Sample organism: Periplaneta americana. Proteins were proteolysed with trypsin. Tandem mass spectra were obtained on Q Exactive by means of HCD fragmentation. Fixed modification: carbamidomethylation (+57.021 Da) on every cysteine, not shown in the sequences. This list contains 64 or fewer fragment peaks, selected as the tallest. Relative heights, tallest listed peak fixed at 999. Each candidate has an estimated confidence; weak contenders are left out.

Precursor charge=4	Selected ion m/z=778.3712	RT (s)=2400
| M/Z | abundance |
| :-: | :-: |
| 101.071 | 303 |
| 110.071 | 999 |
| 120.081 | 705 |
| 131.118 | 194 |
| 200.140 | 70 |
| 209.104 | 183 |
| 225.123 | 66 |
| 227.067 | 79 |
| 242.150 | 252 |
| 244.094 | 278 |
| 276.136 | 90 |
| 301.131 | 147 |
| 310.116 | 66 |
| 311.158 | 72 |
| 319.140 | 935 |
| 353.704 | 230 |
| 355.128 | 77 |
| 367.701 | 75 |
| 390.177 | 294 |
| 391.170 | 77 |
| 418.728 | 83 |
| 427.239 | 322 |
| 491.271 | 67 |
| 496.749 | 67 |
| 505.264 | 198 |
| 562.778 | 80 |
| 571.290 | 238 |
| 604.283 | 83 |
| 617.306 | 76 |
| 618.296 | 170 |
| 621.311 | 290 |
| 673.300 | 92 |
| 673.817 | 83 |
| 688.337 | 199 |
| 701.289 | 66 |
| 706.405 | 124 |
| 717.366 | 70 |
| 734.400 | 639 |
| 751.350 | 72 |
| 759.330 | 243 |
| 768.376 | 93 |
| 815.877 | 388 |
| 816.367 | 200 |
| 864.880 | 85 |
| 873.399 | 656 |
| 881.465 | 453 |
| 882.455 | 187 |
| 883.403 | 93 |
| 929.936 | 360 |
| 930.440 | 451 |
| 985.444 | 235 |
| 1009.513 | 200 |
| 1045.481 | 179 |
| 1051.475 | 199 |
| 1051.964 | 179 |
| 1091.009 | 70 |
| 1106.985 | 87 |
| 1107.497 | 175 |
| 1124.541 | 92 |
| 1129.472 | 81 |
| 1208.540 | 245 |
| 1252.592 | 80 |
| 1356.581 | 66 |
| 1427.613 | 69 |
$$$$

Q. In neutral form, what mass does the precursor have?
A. The expression (m/z − 1.00728) × 4 evaluates to 3109.456 Da.

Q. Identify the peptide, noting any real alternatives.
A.
* LQQHNLFQDQIDIGDHYDIEANIAHY - confident, 99%

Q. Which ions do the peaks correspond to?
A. 110.071 (H immonium); 319.140 (y2); 120.081 (F immonium); 873.399 (y15++); 734.400 (b6); 881.465 (b7); 930.440 (y16++ isotope); 815.877 (y14++); 929.936 (y16++); 101.071 (Q immonium); 390.177 (y3); 621.311 (b5); 244.094 (QD internal); 242.150 (b2); 1208.540 (y10); 759.330 (y13++); 985.444 (y17-NH3++); 1009.513 (b8); 688.337 (y6); 1051.475 (y18++); 505.264 (b8++); 209.104 (AH internal); 1045.481 (y9); 618.296 (b10-NH3++); 301.131 (y2-H2O); 1124.541 (b9); 673.300 (y11++); 276.136 (FQ internal); 1106.985 (y19-NH3++); 864.880 (y15-NH3++); 604.283 (b5-NH3); 1252.592 (b10); 562.778 (b9++); 617.306 (y5); 367.701 (b6++); 311.158 (b5++); 717.366 (b6-NH3); 1091.009 (b18++); 496.749 (b8-NH3++); 225.123 (b2-NH3); 310.116 (GDH internal)

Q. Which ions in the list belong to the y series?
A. y2, y3, y5, y6, y9, y10, y11, y13, y14, y15, y16 and y18.